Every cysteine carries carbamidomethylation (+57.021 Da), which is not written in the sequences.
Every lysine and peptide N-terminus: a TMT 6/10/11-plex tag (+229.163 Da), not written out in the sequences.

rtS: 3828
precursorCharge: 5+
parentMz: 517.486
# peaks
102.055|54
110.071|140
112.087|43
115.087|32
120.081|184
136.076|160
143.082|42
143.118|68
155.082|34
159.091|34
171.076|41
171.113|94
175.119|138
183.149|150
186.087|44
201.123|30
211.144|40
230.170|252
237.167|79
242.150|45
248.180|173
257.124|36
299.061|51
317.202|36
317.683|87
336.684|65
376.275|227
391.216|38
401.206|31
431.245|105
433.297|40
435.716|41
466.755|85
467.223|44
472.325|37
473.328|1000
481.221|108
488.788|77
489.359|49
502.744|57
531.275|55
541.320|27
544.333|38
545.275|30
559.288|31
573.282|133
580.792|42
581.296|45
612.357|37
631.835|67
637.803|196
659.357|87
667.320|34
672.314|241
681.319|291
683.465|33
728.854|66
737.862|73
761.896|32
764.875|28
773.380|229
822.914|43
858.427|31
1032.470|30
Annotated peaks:
376.275 → y1
473.328 → y2
237.167 → y2²⁺
683.465 → y4
336.684 → b4²⁺
401.206 → b5²⁺
481.221 → b6²⁺
1032.470 → b7
573.282 → b8²⁺
637.803 → b9²⁺
681.319 → b10²⁺
737.862 → b11²⁺
773.380 → b12²⁺
822.914 → b13²⁺
858.427 → b14²⁺
672.314 → b10-H2O²⁺
728.854 → b11-H2O²⁺
115.087 → internal AA-CO
143.082 → internal AA
143.118 → internal AV-CO
171.113 → internal AV
183.149 → internal PI-CO
186.087 → internal AN
201.123 → internal SI
211.144 → internal PI
242.150 → internal AVA
257.124 → internal AAN
102.055 → E immonium
112.087 → R-NH3 immonium
230.170 → cleaved tag
Possible sequences: {"RGNDECAIESIAVAANPIPK": 0.99}
Modifications: only the fixed ones | Calculated monoisotopic mass: 2582.3892 Da | Backbone bonds with an ion: 14 of 19 | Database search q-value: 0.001 | Protein match: Dipeptidyl peptidase 1 (CTSC, I3JC51) | Taxon: Oreochromis niloticus | Residues whose order the peaks leave open: R1-D4, A15-N16, P17-I18

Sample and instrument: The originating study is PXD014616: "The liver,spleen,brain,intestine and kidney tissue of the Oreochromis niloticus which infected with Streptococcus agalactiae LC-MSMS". Sample source (organism): Oreochromis niloticus niloticus. Nile tilapia were infected with a virulent Streptococcus agalactiae strain (HN016) or its attenuated passage-derived strain (YM001), alongside uninfected controls, to study how the pathogen causes acute meningitis. Host tissues were analysed by TMT-labelled quantitative proteomics with high-pH peptide fractionation. Sample details: fraction: 10. The sample was digested using trypsin. Precursors were fragmented using HCD; instrument: Q Exactive.